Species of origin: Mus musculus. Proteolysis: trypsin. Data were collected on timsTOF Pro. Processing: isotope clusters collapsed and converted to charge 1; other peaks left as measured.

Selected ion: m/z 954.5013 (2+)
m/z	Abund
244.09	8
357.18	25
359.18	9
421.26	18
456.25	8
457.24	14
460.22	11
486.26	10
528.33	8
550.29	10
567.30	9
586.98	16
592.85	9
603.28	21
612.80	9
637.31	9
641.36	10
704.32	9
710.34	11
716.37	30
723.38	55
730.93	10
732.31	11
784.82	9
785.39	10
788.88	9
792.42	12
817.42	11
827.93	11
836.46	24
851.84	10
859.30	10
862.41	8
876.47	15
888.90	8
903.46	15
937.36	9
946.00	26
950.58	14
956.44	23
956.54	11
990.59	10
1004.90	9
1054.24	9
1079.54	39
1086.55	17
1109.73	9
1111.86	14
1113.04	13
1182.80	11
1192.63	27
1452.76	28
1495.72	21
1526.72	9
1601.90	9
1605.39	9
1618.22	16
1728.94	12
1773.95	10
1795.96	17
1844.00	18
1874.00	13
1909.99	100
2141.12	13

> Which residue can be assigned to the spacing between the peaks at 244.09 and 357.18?
The gap comes to 113.09. The residue that fits is leucine or isoleucine (L/I), residue mass 113.08.

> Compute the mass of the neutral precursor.
1906.988 Da, the result of (m/z minus 1.00728) times 2.

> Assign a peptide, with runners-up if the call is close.
DQLVM[Oxidation]LLDQINSTFVR (prob. 99%)

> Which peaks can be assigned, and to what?
y6 723.38
y9 1079.54
b6 716.37
y12 1452.76
y10 1192.63
b3 357.18
y7 836.46
b5 603.28
y3 421.26
b2 244.09
b4 456.25

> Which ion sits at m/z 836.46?
m/z 836.46 = y7; the last 7 residues (INSTFVR), charge 1+.